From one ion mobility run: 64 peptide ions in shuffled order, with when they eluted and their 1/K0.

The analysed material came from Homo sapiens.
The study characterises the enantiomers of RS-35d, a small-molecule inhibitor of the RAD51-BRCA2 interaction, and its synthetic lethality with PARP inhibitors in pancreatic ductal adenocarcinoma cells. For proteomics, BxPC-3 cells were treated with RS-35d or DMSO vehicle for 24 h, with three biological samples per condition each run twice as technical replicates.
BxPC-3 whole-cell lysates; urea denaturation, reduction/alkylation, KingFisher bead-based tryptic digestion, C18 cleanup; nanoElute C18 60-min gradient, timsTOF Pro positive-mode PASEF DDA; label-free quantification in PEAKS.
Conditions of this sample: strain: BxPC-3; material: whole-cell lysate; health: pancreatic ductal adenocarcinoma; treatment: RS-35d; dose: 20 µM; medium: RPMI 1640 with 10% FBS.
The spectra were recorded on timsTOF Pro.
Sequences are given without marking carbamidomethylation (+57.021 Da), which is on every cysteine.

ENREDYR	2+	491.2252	9.6	0.815
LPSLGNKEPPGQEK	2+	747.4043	19.8	1.032
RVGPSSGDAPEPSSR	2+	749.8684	14.0	0.985
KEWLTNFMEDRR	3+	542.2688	31.4	0.802
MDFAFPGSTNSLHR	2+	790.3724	34.2	1.122
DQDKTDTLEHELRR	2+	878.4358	19.6	1.101
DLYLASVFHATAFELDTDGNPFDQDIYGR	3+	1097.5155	58.9	1.072
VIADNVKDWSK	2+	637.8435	23.3	0.964
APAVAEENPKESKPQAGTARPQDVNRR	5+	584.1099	14.7	0.929
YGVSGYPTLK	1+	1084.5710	27.9	1.203
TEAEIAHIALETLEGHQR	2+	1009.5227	40.3	1.261
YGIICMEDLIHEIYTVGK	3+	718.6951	57.2	0.974
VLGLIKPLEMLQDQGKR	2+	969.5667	41.0	1.230
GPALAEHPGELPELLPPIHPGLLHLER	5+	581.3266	45.2	0.917
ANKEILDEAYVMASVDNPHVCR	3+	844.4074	36.7	1.082
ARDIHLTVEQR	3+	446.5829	16.6	0.780
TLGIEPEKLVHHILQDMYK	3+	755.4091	47.3	0.995
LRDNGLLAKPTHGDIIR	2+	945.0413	23.0	1.155
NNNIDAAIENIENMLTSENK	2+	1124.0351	58.5	1.225
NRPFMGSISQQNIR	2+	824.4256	25.0	1.054
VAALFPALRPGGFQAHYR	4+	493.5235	36.0	0.862
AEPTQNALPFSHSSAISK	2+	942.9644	27.2	1.142
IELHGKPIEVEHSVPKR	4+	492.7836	19.3	0.804
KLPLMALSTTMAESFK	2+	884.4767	46.1	1.146
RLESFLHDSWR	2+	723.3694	29.2	1.008
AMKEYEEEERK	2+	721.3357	11.4	0.982
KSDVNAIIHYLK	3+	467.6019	29.8	0.797
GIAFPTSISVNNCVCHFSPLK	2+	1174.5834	43.3	1.296
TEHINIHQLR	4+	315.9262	17.3	0.687
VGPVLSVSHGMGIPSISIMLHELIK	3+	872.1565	56.5	1.149
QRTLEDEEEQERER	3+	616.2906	14.5	0.872
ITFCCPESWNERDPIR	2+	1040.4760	34.9	1.185
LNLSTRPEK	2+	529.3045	16.1	0.870
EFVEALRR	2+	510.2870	22.1	0.856
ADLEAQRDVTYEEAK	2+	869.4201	21.4	1.095
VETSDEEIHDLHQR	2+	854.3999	17.3	1.116
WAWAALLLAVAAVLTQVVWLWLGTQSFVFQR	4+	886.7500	59.2	1.125
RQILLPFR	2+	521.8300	30.7	0.866
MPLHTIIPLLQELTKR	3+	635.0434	48.0	0.923
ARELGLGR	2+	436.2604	14.9	0.792
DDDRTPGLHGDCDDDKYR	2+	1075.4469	16.5	1.141
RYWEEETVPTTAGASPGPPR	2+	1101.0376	28.4	1.178
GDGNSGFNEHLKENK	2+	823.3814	13.7	1.043
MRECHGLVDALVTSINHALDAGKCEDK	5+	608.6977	45.4	0.909
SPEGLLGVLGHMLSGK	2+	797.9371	56.6	1.100
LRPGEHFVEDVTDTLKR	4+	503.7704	31.7	0.842
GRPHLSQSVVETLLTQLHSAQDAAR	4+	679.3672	42.7	1.009
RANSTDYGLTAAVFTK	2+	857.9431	32.0	1.105
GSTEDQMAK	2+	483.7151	8.0	0.797
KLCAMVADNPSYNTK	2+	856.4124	22.3	1.096
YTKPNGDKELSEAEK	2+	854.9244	14.7	1.059
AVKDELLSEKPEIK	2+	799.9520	25.4	1.074
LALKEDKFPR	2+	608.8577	20.4	0.948
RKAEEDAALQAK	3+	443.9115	7.8	0.794
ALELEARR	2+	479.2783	23.9	0.842
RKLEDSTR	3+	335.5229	7.2	0.716
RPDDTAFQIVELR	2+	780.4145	36.6	1.029
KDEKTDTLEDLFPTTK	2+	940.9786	34.0	1.128
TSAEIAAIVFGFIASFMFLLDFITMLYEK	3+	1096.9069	59.2	1.316
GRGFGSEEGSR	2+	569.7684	8.0	0.854
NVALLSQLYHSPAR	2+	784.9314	34.9	1.095
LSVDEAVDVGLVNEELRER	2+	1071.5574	42.2	1.291
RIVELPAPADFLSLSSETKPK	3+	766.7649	43.3	1.068
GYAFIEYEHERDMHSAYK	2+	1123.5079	25.9	1.278